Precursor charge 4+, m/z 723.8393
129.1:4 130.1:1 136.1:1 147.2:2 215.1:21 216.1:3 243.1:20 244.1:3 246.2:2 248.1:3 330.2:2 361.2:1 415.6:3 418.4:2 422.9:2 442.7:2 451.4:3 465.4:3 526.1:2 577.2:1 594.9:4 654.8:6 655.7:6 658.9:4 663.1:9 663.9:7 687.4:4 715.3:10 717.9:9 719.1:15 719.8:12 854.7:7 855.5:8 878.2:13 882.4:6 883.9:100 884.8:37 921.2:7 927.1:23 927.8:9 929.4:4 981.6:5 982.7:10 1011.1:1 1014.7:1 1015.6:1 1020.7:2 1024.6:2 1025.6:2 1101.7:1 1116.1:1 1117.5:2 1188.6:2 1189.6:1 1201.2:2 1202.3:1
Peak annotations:
147.2 → y1 +K
248.1 → y2 +T
418.4 → y4 +GI
1188.6 → y12
594.9 → y12^2
663.1 → y13^2 +H
982.7 → y19^2
855.5 → y24^3
883.9 → y25^3 +S
927.1 → y26^3 +E
243.1 → b2 +LE
330.2 → b3 +S
415.6 → b7^2
929.4 → b8 +V
465.4 → b8^2
129.1 → y1-H2O
878.2 → y25-H2O^3
215.1 → a2
1189.6 → y12 M+1
Top candidate: LESSEQRVPCSTSYHSSGLHSSDGITK
Posterior probability: 0.99
Other contenders: nothing close
Modifications: none
Elemental formula: C119H190N36O46S
Explained intensity: 56%
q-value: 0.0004
Protein: Phosphatase and actin regulator 1 (Phactr1, Q2M3X8)
Organism: Mus musculus

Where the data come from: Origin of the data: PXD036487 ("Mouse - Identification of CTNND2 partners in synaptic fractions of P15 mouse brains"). The sample comes from Mus musculus. Brain subcellular fractionation gave CHAPS-solubilised synaptic membranes; co-IP used anti-CTNND2 or IgG cross-linked to protein G magnetic beads; on-bead trypsin/LysC digestion; C18 StageTip desalting; LC-MS/MS on an Orbitrap Fusion. The peptides come from proteins digested with trypsin. Instrument used: Orbitrap Fusion. Fragmentation used: HCD. Fragments were measured at unit resolution, so match them within 0.5 m/z.